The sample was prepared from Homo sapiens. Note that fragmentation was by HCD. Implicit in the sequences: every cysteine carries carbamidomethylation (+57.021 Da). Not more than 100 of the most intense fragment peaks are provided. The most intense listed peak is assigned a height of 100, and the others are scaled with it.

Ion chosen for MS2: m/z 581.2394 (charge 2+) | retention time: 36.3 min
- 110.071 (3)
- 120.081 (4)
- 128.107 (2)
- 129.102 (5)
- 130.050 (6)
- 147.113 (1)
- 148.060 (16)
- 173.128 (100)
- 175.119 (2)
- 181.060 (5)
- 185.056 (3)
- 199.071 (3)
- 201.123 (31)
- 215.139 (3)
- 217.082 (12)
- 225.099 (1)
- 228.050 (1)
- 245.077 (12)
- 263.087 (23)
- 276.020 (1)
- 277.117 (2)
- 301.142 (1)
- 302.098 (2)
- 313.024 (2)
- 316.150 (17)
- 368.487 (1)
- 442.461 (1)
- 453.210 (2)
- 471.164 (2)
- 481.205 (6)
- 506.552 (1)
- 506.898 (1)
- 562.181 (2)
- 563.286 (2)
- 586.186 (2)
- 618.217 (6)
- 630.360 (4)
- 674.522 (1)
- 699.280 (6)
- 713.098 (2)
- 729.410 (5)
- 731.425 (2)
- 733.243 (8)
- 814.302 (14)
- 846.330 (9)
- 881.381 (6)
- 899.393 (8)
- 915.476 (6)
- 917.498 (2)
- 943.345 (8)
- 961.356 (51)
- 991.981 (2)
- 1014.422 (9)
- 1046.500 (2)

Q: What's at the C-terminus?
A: Glutamate (E)

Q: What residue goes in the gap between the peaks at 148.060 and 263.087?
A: A residue mass of 115.027, that of aspartate (D), matches the observed gap of 115.027.

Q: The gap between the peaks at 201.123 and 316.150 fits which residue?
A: Peak-to-peak difference 115.027; matches aspartate (D), residue mass 115.027.

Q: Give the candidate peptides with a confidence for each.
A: SLDLDHSMDE, very strong

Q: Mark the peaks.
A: 173.128 [a2]; 961.356 [y8]; 201.123 [b2]; 263.087 [y2]; 316.150 [b3]; 148.060 [y1]; 245.077 [y2-18]; 1014.422 [b9]; 846.330 [y7]; 899.393 [b8]; 943.345 [y8-18]; 733.243 [y6]; 481.205 [internal-DLDH]; 881.381 [b8-18]; 130.050 [y1-18]; 618.217 [y5]; 110.071 [H immonium]; 453.210 [internal-LDHS]; 471.164 [internal-DHSM]; 225.099 [internal-HS]

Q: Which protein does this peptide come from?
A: Rho GTPase-activating protein 22 (ARHGAP22, Q7Z5H3), residues 563 to 572.

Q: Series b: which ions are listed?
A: b2, b3, b8 and b9.